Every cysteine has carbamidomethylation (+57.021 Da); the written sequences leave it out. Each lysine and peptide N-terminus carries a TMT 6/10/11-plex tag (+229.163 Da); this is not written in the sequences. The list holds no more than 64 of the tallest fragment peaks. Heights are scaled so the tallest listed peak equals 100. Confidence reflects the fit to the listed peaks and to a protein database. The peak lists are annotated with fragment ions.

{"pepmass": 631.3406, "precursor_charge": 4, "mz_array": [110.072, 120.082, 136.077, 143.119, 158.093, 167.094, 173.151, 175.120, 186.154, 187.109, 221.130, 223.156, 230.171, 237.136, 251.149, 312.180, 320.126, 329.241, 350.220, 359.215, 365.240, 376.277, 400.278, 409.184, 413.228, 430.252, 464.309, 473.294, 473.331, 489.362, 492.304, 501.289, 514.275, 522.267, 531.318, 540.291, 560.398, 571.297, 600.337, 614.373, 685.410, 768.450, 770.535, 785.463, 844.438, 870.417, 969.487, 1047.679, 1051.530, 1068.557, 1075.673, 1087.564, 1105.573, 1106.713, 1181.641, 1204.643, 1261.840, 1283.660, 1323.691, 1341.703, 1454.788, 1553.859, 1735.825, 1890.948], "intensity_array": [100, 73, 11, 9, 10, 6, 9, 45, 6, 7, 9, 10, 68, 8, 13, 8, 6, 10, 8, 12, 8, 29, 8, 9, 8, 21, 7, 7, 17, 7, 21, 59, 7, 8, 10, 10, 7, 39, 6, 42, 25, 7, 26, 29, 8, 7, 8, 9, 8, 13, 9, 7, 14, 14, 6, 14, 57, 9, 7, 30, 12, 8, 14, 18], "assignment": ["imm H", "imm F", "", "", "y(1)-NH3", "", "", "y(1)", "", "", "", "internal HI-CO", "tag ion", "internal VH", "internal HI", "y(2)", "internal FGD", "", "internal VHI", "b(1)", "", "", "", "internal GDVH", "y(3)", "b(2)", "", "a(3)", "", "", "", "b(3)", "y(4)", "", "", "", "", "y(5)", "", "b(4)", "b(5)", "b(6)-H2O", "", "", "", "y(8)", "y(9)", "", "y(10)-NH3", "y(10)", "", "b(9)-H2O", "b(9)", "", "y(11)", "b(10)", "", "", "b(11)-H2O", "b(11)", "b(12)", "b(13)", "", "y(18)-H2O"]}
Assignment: EAALATFGDVHIVVNNAGTTHR (99%)
Modified residues: only the fixed ones; Molecular formula: C107[13C]4H177N32[15N]O34; Calculated mass: 2521.3240 Da; Precursor mass error: +3.7 ppm; Share of listed intensity explained: 66%; Bond coverage: 16 of 21; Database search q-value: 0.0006; Taxon: Cupriavidus necator; Residues the ladder does not order: T6-D9, N15-A17

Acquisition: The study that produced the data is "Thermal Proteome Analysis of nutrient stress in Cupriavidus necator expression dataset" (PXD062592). Sampled organism(s): Cupriavidus necator H16. Sample details: strain: H16; material: cells. Proteins were digested with trypsin. Analysis was carried out on Q Exactive. Processing: isotope clusters collapsed and converted to charge 1; other peaks left as measured.